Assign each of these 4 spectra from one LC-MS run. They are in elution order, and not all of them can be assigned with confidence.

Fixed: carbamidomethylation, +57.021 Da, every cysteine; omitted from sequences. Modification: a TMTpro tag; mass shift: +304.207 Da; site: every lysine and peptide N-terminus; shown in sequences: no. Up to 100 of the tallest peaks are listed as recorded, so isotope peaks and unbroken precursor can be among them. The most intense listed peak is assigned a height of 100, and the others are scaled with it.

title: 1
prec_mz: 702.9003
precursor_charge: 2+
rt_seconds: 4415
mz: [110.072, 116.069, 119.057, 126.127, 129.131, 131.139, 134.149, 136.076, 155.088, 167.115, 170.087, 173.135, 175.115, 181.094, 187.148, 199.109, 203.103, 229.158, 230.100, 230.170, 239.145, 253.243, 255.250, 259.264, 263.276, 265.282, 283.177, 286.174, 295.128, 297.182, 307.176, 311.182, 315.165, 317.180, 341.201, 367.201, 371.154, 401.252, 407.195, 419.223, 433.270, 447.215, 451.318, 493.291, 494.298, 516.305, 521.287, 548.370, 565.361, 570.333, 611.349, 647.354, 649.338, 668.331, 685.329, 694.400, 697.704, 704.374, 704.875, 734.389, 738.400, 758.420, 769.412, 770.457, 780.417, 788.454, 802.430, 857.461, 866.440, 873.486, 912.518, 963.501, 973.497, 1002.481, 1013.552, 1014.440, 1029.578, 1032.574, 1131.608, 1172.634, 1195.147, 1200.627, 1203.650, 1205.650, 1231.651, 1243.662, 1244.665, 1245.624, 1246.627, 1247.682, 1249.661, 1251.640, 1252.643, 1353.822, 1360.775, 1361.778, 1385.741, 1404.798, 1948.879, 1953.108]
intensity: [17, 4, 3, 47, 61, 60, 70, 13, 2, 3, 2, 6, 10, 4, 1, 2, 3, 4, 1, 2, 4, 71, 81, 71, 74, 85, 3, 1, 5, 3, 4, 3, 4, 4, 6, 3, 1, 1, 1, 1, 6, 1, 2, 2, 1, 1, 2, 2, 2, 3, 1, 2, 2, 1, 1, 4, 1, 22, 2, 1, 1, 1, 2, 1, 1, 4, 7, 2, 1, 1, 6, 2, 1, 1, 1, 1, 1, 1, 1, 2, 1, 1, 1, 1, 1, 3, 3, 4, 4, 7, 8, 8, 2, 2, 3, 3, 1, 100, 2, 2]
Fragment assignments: none
Sequence: not identified

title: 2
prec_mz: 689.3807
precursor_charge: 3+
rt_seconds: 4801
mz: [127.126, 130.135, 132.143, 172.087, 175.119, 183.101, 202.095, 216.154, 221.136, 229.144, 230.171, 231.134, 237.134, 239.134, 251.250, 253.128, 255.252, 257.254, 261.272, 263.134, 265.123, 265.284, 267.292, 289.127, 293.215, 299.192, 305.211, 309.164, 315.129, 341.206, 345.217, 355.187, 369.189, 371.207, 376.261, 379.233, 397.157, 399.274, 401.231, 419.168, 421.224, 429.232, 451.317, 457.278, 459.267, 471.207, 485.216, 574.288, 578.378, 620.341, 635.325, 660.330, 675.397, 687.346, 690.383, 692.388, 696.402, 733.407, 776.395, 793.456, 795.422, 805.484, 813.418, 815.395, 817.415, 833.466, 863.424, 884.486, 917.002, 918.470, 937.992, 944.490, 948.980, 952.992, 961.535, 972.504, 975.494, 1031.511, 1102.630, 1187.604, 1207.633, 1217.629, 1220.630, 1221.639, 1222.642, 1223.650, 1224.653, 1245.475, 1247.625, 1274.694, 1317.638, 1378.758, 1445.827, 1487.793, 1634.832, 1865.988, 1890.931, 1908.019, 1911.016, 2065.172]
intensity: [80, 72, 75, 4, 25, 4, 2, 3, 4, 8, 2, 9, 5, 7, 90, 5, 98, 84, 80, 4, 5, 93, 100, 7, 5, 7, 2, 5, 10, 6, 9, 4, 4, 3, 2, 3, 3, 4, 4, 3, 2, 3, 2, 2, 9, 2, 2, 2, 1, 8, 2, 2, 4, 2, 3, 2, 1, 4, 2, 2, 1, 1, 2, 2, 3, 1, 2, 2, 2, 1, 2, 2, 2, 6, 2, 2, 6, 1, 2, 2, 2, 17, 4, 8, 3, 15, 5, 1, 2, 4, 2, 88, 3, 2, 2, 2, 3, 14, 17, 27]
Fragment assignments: none
Sequence: none found

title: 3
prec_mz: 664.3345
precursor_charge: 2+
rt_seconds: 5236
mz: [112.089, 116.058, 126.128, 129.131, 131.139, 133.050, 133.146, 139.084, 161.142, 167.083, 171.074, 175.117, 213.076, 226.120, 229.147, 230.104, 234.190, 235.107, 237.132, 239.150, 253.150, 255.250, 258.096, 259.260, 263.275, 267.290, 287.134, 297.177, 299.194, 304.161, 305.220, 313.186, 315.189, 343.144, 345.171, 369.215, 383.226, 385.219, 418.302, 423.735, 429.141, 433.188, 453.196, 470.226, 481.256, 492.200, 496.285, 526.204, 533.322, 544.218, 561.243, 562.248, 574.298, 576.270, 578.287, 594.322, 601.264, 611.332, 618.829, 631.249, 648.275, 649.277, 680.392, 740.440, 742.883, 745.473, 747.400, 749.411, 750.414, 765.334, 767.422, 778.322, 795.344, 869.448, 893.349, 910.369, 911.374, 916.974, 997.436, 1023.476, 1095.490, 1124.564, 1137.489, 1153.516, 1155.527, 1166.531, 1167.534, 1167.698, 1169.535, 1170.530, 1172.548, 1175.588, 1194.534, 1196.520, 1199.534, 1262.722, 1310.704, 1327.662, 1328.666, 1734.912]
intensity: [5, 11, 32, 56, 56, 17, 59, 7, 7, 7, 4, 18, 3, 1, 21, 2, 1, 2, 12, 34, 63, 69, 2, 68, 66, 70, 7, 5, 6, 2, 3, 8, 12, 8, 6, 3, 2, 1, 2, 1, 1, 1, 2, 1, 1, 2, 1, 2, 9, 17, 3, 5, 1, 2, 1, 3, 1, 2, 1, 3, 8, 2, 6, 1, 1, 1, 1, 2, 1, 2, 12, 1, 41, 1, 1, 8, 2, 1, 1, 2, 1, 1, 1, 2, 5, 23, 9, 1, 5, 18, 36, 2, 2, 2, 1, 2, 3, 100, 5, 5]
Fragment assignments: y1 +R = 175.117, y2 +E = 304.161, y4 +PC = 561.243, y6 +AY = 795.344, b2 +VE = 533.322, b4 +AY = 767.422, y2-17 = 287.134, y4-17 = 544.218, y6-17 = 778.322, b4-18 = 749.411, precursor = 1327.662, reporter ion = 126.128, reporter ion = 129.131, reporter ion = 131.139, reporter ion = 133.146, b4-18 isotope = 750.414, precursor isotope = 1328.666
Sequence: VEAYPCER
Certainty: 0.40

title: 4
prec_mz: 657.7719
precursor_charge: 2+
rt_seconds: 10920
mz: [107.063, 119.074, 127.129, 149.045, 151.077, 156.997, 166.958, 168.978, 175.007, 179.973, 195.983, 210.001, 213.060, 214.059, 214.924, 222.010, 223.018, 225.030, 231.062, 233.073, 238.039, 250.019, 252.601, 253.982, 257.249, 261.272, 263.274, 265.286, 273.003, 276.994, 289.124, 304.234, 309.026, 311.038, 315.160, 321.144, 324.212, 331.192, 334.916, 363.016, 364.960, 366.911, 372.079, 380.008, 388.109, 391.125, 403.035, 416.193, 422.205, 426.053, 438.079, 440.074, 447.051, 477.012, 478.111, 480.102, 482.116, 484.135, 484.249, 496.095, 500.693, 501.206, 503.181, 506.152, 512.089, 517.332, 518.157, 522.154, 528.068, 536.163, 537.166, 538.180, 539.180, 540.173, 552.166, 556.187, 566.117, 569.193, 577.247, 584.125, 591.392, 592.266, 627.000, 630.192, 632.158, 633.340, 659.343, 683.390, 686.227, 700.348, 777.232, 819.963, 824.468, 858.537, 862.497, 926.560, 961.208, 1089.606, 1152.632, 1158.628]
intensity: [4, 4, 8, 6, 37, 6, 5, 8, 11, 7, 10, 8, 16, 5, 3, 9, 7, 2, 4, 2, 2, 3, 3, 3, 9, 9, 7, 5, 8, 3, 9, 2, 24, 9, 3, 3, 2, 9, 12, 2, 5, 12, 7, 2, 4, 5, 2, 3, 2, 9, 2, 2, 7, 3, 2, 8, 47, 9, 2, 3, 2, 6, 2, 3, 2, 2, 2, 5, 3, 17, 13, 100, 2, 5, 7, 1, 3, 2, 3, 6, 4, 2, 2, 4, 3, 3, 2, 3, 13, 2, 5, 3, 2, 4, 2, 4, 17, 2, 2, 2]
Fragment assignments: none
Sequence: no reliable match

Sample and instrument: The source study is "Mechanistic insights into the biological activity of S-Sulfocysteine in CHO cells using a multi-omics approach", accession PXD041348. organism=Cricetulus griseus. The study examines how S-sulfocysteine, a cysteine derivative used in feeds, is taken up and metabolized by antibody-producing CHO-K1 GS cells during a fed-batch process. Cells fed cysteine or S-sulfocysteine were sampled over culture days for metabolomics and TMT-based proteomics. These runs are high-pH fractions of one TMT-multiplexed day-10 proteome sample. Digestion: trypsin. Spectra were acquired on timsTOF Pro.